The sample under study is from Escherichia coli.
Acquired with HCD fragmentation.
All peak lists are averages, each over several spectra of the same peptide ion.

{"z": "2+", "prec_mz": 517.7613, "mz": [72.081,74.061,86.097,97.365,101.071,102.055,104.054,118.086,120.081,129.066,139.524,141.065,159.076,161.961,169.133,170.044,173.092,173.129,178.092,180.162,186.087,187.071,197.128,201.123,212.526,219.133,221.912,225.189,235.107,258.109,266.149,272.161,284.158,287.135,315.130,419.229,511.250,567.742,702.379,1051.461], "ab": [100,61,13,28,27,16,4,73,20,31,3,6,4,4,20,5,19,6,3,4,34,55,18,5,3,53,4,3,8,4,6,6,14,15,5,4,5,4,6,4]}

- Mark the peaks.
  y1	118.09
y2	219.13
b2	129.07
b3	186.09
b4	315.13
b6	511.25
y2-H2O	201.12
y3-H2O	272.16
y4-H2O	419.23
y7-H2O	702.38
a2	101.07
a4	287.14
int GE-CO	159.08
int PV-CO	169.13
int AT	173.09
int GE	187.07
int PV	197.13
int SF	235.11
int AGE	258.11
int PVS-H2O	266.15
int PVS	284.16
Imm-V	72.08
Imm-T	74.06
Imm-E	102.06
Imm-F	120.08

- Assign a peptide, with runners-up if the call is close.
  {"GAGEPVSFATV": 0.99}

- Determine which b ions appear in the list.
  b2, b3, b4 and b6.

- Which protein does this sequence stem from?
  Methyl-accepting chemotaxis protein III (trg, P05704), residues 536 to 546.

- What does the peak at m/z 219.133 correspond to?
  Assignment for m/z 219.133: y2, i.e. the last 2 residues (TV), charge 1+.